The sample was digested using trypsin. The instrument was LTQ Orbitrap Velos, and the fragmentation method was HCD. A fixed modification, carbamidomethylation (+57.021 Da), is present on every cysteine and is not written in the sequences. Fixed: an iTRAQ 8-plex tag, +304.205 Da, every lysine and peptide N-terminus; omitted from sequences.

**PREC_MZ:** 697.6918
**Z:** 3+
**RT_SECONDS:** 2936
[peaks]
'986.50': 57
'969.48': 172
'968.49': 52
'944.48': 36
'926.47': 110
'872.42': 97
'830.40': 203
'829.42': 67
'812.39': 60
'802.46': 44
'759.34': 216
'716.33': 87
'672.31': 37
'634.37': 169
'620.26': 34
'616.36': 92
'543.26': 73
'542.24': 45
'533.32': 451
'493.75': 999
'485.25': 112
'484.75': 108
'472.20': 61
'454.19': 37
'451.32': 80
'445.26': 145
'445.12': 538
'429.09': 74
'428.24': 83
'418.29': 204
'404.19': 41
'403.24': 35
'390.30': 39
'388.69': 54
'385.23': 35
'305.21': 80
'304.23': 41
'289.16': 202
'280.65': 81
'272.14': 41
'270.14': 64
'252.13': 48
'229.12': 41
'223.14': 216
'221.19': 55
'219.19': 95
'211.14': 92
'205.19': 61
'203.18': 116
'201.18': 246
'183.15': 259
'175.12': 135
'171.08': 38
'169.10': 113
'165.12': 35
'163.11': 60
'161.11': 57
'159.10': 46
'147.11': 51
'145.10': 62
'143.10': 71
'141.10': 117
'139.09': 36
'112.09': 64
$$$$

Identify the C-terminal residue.
The residue is arginine (R).

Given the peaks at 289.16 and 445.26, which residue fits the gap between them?
Peak-to-peak difference 156.10; matches arginine (R), residue mass 156.10.

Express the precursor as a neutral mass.
It is 2090.054 Da, since (m/z − 1.00728) × 3 gives that value.

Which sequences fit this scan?
LDTPATSDPLSEDRGGR (secure)

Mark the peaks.
y1	175.12
y3	289.16
y4	445.26
y4 2+	223.14
y5 2+	280.65
y7 2+	388.69
y9	986.50
y9 2+	493.75
b1	418.29
b2	533.32
b3	634.37
b5	802.46
y3-NH3	272.14
y4-NH3	428.24
y5-NH3	543.26
y6-NH3	672.31
y7-NH3	759.34
y8-NH3	872.42
y9-H2O	968.49
y9-NH3	969.48
y9-H2O 2+	484.75
y9-NH3 2+	485.25
b3-H2O	616.36
a1	390.30
internal PA-CO	141.10
internal PA	169.10
internal PL-CO	183.15
internal PL	211.14
internal TPA-H2O	252.13
internal TPA	270.14
internal PATSD	472.20
internal PLSED	542.24
imm(R-NH3)	112.09
whole tag	305.21

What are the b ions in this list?
b1, b2, b3 and b5.

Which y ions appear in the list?
y1, y3, y4, y5, y7 and y9.